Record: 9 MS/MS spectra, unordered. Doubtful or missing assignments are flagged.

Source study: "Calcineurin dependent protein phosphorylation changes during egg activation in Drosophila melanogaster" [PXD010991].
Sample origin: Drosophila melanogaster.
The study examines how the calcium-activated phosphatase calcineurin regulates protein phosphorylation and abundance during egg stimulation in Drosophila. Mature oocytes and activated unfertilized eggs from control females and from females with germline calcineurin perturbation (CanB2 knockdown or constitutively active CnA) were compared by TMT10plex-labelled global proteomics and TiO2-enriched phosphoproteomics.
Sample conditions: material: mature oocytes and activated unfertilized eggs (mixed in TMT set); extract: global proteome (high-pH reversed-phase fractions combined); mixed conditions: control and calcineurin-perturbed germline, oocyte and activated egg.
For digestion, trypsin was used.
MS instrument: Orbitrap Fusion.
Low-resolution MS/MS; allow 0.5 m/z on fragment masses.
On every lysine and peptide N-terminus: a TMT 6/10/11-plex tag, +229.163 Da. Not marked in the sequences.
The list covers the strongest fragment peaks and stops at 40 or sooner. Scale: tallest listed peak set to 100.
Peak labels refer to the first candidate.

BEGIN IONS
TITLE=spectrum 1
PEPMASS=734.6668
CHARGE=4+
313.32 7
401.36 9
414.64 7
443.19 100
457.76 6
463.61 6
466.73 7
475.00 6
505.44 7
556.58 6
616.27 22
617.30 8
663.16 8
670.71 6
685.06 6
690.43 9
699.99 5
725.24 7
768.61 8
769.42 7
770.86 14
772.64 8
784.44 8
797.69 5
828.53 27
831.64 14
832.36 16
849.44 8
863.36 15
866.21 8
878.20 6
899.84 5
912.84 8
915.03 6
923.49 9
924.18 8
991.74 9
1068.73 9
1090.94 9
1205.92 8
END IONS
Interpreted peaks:
443.19,y_4
616.27,b_4 or y_14+++
663.16,y_10++
784.44,y_12++
797.69,b_12-H2O++
828.53,b_6
863.36,b_13++
866.21,y_13++
899.84,y_6
912.84,b_14++
923.49,y_14++
991.74,b_7
1068.73,b_17++
1090.94,b_8
1205.92,b_9
ID: GSLEIVYVDYENIVNVVKPGNR [probable]
PTMs: only the fixed ones; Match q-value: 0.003; Order taken from the database: G1-V6, E11-N12, N15-V16, P19-R22

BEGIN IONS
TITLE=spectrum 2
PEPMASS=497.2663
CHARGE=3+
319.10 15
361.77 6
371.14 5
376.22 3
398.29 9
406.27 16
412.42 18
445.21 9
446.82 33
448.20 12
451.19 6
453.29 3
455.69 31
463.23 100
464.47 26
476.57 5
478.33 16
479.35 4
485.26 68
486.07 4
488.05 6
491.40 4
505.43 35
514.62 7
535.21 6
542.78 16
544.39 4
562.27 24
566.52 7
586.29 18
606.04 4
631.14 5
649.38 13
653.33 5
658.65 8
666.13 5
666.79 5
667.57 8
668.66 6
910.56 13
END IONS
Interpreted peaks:
319.10,y_3
398.29,b_2
406.27,y_4
412.42,b_7-H2O++
445.21,y_5-H2O
455.69,b_8-H2O++
463.23,y_5
478.33,b_3-NH3
479.35,b_3-NH3 M+1
505.43,b_9-H2O++
542.78,b_10++
544.39,y_6-H2O
562.27,y_6
566.52,b_4
586.29,b_11++
649.38,y_7
653.33,b_5
910.56,b_8-H2O
ID: PAPASSTSVGSGSR [confident]
PTMs: only the fixed ones; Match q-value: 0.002; Order taken from the database: P1-A2, P3-A4, S6-T7, G12-R14

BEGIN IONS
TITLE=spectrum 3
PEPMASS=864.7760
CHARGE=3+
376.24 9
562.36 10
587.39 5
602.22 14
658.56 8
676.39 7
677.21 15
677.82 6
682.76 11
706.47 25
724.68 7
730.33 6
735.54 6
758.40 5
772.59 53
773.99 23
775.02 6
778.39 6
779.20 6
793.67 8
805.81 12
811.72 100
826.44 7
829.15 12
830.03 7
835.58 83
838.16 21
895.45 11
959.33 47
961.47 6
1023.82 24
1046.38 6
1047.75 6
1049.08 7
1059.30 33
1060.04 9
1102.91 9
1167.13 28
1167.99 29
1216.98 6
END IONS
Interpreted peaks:
587.39,b_3
602.22,b_7++
658.56,b_4
676.39,y_7
724.68,b_9++
773.99,b_10++
829.15,b_11-H2O++
838.16,b_11++
895.45,b_12++
959.33,b_14++
1023.82,b_15++
1046.38,y_11
1059.30,b_16++
1102.91,b_17++
1167.13,b_18++
1216.98,b_19++
ID: LDEASTKDEVQNGAEASEVAA [confident]
PTMs: only the fixed ones; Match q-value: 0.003; Order taken from the database: L1-E3, S5-K7, D8-E9, G13-A14

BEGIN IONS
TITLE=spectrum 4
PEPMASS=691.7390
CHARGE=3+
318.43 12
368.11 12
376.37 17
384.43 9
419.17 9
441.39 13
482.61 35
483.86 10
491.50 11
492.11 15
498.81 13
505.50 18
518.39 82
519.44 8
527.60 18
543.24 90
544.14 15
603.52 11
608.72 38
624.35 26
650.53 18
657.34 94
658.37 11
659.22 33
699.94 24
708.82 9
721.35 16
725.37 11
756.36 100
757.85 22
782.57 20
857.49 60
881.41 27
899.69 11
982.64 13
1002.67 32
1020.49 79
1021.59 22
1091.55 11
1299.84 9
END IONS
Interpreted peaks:
441.39,b_7++
518.39,b_9-H2O++
527.60,b_9++
543.24,y_5
544.14,y_5 M+1
608.72,b_10++
624.35,b_4
650.53,b_11-H2O++
657.34,y_6
658.37,y_6 M+1
659.22,b_11++
699.94,b_12-H2O++
708.82,b_12++
725.37,y_14++ or b_5
756.36,y_7
857.49,y_8
881.41,b_7
899.69,b_16++
982.64,b_8
1020.49,y_9
1021.59,y_9 M+1
1091.55,y_10
ID: LAPITGVTAYTVNPGITR [confident]
PTMs: only the fixed ones; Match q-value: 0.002; Order taken from the database: L1-I4, T5-V7, P14-I16, T17-R18

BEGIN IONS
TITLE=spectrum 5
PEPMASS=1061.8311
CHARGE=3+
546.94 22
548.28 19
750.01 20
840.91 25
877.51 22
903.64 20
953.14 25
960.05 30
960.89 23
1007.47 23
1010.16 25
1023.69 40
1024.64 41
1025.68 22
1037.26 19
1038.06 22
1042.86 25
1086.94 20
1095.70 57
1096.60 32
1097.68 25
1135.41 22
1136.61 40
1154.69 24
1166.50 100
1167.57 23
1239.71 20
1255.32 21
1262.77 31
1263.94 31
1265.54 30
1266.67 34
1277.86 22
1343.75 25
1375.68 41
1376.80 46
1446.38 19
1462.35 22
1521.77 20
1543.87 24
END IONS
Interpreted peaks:
548.28,y_9++
877.51,y_7
903.64,b_14++
960.05,b_15++
1007.47,y_8-NH3 or a_7
1024.64,y_8
1095.70,y_9
1096.60,y_9 M+1
1166.50,y_10
1167.57,y_10 M+1
1262.77,b_9
1263.94,b_9 M+1
1265.54,y_11
1277.86,b_10-H3PO4
1375.68,b_10
1376.80,b_23++
1543.87,b_12-H2O
ID: ELNGQS[Phospho]PVQLSVDEIVAAM[Oxidation]NSEDQER [probable]
PTMs: phosphorylation on S6 and oxidation on M19; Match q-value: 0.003; Order taken from the database: E1-Q9, S11-E14, N20-D23, Q24-R26

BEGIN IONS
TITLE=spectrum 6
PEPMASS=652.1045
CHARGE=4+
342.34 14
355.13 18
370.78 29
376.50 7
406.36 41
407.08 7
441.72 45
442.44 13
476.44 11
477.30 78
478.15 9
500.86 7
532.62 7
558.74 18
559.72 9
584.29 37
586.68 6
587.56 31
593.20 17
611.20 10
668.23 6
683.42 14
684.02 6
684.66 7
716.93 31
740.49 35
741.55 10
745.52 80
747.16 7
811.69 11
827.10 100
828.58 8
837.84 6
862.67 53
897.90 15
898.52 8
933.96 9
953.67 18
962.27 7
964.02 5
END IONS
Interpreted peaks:
342.34,b_5++
370.78,b_6++
442.44,b_2
584.29,b_4
587.56,b_11++
683.42,b_5
716.93,y_13++
740.49,b_6
741.55,b_6 M+1
745.52,y_14++
811.69,b_7
827.10,y_15++
862.67,y_16++
897.90,y_17++
953.67,b_9
962.27,y_19++
ID: VLAAVGAAAYGVSQSLYTVEGGHR [probable]
PTMs: only the fixed ones; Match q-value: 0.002; Order taken from the database: V1-L2, V12-R24

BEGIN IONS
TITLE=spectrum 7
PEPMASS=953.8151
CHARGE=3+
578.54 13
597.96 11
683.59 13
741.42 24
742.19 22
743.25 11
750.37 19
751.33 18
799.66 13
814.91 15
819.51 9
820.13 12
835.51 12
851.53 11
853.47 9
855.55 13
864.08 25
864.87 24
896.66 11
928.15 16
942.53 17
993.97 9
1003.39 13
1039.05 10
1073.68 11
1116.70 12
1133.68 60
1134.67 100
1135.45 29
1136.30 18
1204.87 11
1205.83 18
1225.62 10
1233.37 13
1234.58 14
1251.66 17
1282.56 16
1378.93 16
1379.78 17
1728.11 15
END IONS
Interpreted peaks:
578.54,y_3
597.96,b_11++
741.42,b_14++
750.37,y_5
799.66,b_7
819.51,b_16-H2O++
851.53,y_6
864.08,b_17++
1116.70,y_9-NH3
1133.68,y_9
1204.87,y_10
1378.93,y_12
1379.78,y_12 M+1
ID: AANNAAGHGSNATDSSAPNATTATTK [probable]
PTMs: only the fixed ones; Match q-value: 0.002; Order taken from the database: A1-G7, H8-N11, A12-D14, P18-A20, T22-A23, T24-K26

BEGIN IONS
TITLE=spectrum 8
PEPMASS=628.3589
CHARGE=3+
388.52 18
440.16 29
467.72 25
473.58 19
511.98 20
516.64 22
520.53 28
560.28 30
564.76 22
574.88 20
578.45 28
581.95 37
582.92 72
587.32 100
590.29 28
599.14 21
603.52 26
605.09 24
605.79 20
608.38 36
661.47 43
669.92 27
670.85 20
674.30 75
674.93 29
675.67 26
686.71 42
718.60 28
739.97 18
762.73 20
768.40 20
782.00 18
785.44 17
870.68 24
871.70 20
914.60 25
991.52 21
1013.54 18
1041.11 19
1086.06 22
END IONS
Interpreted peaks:
440.16,y_3
587.32,y_4
605.79,y_10++
669.92,y_11++
674.30,b_4
686.71,y_5
782.00,b_12-H2O++
870.68,b_6
914.60,y_7
1013.54,y_8
ID: TLTEPVVDLVFHQR [confident]
PTMs: only the fixed ones; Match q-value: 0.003; Order taken from the database: T1-T3, P5-V6, D8-L9, H12-R14

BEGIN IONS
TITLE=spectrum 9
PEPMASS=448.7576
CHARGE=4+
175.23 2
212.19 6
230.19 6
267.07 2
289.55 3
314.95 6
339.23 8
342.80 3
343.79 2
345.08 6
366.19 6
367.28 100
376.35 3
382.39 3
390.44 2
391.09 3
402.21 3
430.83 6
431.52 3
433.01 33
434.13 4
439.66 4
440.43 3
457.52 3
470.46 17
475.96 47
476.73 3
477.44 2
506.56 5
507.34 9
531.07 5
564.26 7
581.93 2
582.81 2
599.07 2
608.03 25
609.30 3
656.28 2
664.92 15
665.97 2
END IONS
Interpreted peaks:
339.23,a_1
367.28,b_1
402.21,y_3
475.96,y_12+++
531.07,y_4
564.26,y_9++
608.03,y_10++
664.92,y_11++
ID: HPNSDVIRLEQVR [likely]